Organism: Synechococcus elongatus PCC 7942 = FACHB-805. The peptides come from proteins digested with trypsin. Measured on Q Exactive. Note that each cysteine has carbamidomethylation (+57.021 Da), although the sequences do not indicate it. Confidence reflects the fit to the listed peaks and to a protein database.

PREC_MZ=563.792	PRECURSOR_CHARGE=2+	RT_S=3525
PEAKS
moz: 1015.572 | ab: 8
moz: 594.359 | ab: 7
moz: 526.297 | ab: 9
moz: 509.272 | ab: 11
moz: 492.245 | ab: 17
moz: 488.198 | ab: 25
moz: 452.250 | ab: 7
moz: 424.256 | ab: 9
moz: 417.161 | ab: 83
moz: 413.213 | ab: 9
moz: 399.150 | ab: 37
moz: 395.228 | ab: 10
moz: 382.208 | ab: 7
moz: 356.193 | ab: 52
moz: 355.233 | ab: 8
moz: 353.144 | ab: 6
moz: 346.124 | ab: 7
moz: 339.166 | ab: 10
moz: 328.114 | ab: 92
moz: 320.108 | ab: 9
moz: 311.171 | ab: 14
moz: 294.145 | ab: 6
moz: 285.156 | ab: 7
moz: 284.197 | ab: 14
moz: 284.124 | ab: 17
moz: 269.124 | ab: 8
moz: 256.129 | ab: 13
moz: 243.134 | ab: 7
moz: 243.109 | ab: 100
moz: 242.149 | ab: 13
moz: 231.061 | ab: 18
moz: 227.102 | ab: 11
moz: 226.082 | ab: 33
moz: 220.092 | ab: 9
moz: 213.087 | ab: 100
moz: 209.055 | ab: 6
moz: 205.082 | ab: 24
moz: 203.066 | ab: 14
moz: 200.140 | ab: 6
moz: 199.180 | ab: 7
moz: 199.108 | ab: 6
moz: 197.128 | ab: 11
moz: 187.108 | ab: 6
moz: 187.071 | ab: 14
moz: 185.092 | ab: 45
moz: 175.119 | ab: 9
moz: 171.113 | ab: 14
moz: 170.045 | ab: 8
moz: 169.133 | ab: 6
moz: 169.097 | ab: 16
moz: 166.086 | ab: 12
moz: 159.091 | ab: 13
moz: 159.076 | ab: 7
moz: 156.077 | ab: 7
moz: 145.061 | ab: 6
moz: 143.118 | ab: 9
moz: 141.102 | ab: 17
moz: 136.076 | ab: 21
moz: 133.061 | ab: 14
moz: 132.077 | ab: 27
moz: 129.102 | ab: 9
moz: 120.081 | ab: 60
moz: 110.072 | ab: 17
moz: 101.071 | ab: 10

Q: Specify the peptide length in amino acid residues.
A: Its length is 11 residues.

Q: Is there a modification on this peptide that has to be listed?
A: No modifications to list.

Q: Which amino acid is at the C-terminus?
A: A = alanine.

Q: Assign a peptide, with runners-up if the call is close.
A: NQLLGLAPDDA
Estimated confidence: almost certain
Alternatives: -

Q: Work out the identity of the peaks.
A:
205.082  y2
320.108  y3
417.161  y4
488.198  y5
243.109  b2
356.193  b3
526.297  b5
187.071  y2-H2O
399.150  y4-H2O
226.082  b2-NH3
339.166  b3-NH3
452.250  b4-NH3
509.272  b5-NH3
242.149  int GLA
284.124  int APD
284.197  int LLG
328.114  int PDD
355.233  int QLL
101.071  imm. Q